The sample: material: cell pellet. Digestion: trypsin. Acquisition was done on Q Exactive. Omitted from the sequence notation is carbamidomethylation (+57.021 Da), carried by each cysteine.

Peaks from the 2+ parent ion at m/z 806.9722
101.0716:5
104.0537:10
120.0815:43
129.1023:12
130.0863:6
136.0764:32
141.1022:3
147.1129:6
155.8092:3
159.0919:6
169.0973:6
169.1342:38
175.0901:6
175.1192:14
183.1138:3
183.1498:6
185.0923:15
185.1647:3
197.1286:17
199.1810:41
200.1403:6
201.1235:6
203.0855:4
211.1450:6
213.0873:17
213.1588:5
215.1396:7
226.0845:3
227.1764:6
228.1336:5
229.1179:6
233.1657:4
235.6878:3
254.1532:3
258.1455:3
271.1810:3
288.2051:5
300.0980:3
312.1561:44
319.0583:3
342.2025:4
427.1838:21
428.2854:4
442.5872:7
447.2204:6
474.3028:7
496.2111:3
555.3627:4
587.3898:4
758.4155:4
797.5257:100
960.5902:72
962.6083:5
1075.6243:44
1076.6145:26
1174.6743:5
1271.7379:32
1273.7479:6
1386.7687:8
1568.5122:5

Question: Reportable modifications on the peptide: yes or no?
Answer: No, nothing to report.

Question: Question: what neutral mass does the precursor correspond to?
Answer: It is 1611.930 Da, since (m/z − 1.00728) × 2 gives that value.

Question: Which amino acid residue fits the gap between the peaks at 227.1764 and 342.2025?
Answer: Gap: 115.0261 | Match: aspartate (D) | Residue mass: 115.0269

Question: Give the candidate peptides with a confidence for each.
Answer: {"LIDPVDYPILSVLR": 0.99}

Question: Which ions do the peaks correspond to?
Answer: 175.1192 -> y1 +R; 288.2051 -> y2 +L; 474.3028 -> y4 +SV; 587.3898 -> y5 +L; 797.5257 -> y7 +PI; 960.5902 -> y8 +Y; 1075.6243 -> y9 +D; 1174.6743 -> y10 +V; 1271.7379 -> y11 +P; 1386.7687 -> y12 +D; 227.1764 -> b2 +LI; 342.2025 -> b3 +D; 271.1810 -> y2-NH3; 199.1810 -> a2; 169.1342 -> internal PV-CO; 183.1138 -> internal LS-H2O; 183.1498 -> internal PI-CO; 185.0923 -> internal DP-CO; 185.1647 -> internal VL-CO; 197.1286 -> internal PV; 201.1235 -> internal LS; 211.1450 -> internal PI; 213.0873 -> internal DP; 213.1588 -> internal VL; 229.1179 -> internal ID; 312.1561 -> internal DPV; 427.1838 -> internal DPVD; 136.0764 -> imm Y

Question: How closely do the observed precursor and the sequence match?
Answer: theoretical_mz=806.9691; error=+3.9 ppm.

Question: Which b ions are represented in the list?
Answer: b2 and b3.

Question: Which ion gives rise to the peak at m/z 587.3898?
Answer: The peak at m/z 587.3898 belongs to y5, i.e. the last 5 residues (LSVLR), charge 1+.